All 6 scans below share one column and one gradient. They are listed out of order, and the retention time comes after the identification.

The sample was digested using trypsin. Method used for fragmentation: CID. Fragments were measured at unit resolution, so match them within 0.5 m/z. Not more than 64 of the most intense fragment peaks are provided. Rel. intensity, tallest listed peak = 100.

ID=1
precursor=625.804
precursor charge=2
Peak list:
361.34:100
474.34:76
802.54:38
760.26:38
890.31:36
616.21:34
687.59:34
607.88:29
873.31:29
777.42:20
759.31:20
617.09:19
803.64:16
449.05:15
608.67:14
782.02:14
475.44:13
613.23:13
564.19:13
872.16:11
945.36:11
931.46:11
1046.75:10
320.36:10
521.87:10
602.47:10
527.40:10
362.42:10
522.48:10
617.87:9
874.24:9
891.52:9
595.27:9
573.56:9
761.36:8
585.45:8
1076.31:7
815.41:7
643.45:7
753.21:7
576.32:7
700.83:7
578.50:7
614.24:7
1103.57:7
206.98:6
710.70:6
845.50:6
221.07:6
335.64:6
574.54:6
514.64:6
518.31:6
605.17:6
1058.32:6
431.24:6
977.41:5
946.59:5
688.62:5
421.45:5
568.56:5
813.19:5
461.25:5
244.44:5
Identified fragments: y3 361.34; y4 474.34; y5 573.56; y6 687.59; y7 802.54; y8 931.46; y9 1046.75; y10 1103.57; b3 320.36; b4 449.05; b5 564.19; b7 777.42; b8 890.31; b9 977.41; b4-18 431.24; b7-18 759.31; b8-17 873.31; y3 13C 362.42; y4 13C 475.44; y6 13C 688.62; y7 13C 803.64; b8-17 13C 874.24
Peptide matches:
1. FGDEDNVISVR - confident, 99%
RT: 48.2 min

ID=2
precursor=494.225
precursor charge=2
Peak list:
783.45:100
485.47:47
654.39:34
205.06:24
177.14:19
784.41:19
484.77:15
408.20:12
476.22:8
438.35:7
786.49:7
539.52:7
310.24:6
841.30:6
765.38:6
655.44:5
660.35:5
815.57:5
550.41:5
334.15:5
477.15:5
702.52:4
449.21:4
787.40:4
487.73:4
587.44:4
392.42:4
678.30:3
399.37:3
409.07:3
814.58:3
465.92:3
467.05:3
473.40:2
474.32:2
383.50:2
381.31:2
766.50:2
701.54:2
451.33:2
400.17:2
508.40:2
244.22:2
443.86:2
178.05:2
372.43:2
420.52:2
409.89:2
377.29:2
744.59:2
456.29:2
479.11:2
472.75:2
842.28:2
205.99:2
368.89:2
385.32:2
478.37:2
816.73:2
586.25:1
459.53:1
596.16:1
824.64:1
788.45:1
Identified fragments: y2 310.24; y3 381.31; y4 438.35; y6 654.39; y7 783.45; b2 205.06; b3 334.15; b4 449.21; b5 550.41; b7 678.30; b8 841.30; y7-18 765.38; b7-18 660.35; a2 177.14; p-18(2+) 485.47; y6 13C 655.44; y7 13C 784.41; b8 13C 842.28
Peptide matches:
1. GFEDTGAYK - confident, 99%
RT: 32.3 min

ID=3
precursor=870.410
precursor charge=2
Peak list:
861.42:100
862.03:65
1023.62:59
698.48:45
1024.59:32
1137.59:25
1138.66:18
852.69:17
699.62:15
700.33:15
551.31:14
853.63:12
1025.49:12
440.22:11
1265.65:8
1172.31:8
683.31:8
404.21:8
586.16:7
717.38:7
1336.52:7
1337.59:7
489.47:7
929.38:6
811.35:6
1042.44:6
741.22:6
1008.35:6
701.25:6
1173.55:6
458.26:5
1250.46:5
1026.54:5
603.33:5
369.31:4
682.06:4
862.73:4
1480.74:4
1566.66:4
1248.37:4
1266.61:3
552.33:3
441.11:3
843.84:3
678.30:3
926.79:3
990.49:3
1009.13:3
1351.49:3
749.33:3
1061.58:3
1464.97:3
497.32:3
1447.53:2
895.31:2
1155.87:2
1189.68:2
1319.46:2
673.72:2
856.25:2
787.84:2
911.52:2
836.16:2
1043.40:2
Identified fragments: y4 551.31; y5 698.48; y6 811.35; y8 1023.62; y9 1137.59; y10 1265.65; y13 1480.74; b6 603.33; b7 717.38; b9 929.38; b10 1042.44; b11 1189.68; b12 1336.52; b5-17 458.26; b6-17 586.16; b7-17 700.33; b9-18 911.52; p-18(2+) 861.42; y4 13C 552.33; y5 13C 699.62; b7-17 13C 701.25; y8 13C 1024.59; b10 13C 1043.40; y9 13C 1138.66; y10 13C 1266.61; b12 13C 1337.59
Peptide matches:
1. QMGSAQNPDIFFQTR - confident, 99%
RT: 57.6 min

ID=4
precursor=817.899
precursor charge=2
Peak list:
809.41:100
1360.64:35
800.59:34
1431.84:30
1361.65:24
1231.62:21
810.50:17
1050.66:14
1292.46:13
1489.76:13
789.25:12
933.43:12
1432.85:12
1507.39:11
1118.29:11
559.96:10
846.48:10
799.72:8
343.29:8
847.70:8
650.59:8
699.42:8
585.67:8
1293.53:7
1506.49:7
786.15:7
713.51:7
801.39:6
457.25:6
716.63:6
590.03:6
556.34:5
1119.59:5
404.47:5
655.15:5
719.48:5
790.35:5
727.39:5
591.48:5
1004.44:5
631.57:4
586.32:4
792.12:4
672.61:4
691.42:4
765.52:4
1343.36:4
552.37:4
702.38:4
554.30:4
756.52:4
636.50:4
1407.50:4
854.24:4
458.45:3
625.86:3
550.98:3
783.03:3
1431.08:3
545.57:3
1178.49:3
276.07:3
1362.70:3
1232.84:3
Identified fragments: y4 404.47; y6 631.57; y7 702.38; y8 789.25; y10 1050.66; y11(2+) 590.03; y12 1292.46; b3 343.29; b4 457.25; b6 699.42; b7 846.48; b8 933.43; b9 1004.44; b10 1118.29; b10(2+) 559.96; b11 1231.62; b12 1360.64; b13 1431.84; y8 13C 790.35; y12 13C 1293.53; b12 13C 1361.65; b13 13C 1432.85
Peptide matches:
1. ARDNQNFSANLEAGK - confident, 99%
RT: 30.6 min

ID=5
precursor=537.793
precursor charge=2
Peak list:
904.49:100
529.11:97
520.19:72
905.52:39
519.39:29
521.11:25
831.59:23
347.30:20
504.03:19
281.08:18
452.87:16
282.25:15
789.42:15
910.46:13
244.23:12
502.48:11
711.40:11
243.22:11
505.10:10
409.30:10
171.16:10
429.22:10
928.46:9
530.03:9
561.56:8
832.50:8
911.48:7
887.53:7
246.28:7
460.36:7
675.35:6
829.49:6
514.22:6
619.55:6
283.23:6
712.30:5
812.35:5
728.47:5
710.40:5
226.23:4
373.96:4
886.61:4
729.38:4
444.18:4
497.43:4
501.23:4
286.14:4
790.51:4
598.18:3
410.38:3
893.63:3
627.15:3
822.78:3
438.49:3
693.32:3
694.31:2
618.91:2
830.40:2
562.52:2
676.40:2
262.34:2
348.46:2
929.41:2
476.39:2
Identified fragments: y2 246.28; y3 347.30; y4 460.36; y5 561.56; y6 675.35; y7 789.42; y8 904.49; y8(2+) 452.87; y9(2+) 502.48; b2 171.16; b3 286.14; b5 514.22; b7 728.47; b8 829.49; b9 928.46; y8-17 887.53; b6-17 598.18; b7-18 710.40; b7-17 711.40; b8-17 812.35; b9-18 910.46; p-18(2+) 529.11; y5 13C 562.52; y6 13C 676.40; b7-17 13C 712.30; y7 13C 790.51; b8 13C 830.40; y8 13C 905.52; b9 13C 929.41
Peptide matches:
1. AVDNNTLTVK - confident, 99%
RT: 27.9 min

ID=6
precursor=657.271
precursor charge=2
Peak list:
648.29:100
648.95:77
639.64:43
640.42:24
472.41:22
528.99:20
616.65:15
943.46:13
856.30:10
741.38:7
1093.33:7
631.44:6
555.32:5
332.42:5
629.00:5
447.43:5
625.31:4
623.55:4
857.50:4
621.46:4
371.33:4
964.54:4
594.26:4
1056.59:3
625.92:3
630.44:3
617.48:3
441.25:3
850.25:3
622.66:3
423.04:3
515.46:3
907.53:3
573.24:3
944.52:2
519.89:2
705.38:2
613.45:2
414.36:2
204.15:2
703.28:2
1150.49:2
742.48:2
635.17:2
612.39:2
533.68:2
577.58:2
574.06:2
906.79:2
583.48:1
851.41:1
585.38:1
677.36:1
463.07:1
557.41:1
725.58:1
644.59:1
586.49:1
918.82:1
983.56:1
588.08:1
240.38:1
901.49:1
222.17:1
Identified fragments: y3 332.42; y4 447.43; y5 594.26; y6 741.38; y7 856.30; y8 943.46; y8(2+) 472.41; y9 1056.59; y9(2+) 528.99; b3 371.33; b5 573.24; b4-17 441.25; b5-18 555.32; b8-18 964.54; p-18(2+) 648.29; y6 13C 742.48; y7 13C 857.50; y8 13C 944.52
Peptide matches:
1. QELSDM(+15.99)M(+15.99)DQGK - confident, 99%
RT: 18.0 min